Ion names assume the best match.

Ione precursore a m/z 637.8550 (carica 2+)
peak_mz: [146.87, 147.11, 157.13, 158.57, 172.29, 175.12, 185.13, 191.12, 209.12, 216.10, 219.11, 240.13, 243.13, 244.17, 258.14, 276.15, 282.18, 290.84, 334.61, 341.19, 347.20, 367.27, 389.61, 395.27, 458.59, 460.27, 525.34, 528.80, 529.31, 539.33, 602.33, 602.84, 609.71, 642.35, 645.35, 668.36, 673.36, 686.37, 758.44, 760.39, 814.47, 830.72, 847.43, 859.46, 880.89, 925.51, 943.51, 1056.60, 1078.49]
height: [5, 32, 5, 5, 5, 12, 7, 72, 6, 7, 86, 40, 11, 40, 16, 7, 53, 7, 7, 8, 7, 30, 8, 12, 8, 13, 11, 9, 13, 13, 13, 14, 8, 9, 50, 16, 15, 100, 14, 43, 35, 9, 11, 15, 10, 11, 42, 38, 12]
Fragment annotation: 147.11: y1, 276.15: y2, 347.20: y3, 460.27: y4, 686.37: y6, 814.47: y7, 943.51: y8, 1056.60: y9, 528.80: y9 2+, 602.33: y10 2+, 219.11: b2, 258.14: y2-H2O, 668.36: y6-H2O, 925.51: y8-H2O, 191.12: a2, 243.13: int. IE, 602.84: y10 2+ 13C
Candidates, best first:
- AFIEKPELAEK [high, 99%]
PTMs: none
Molecular formula: C59H95N13O18
Precursor error: +2.9 ppm
Matched intensity: 51%
Bonds covered: 9 of 10
Protein match: Putative solute-binding periplasmic protein of ABC transport (ssuA, Q6MJM3)
Residues: 259-269
Organism: Bdellovibrio bacteriovorus
Precursor neutral mass: 1273.695 Da

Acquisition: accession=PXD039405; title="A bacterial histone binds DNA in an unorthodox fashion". Experimental condition: organism: Bdellovibrio bacteriovorus; material: cells; extract: whole cell extract; method: Q Exactive, HCD, 120 min gradient. Digested with trypsin. The spectra were recorded with HCD fragmentation.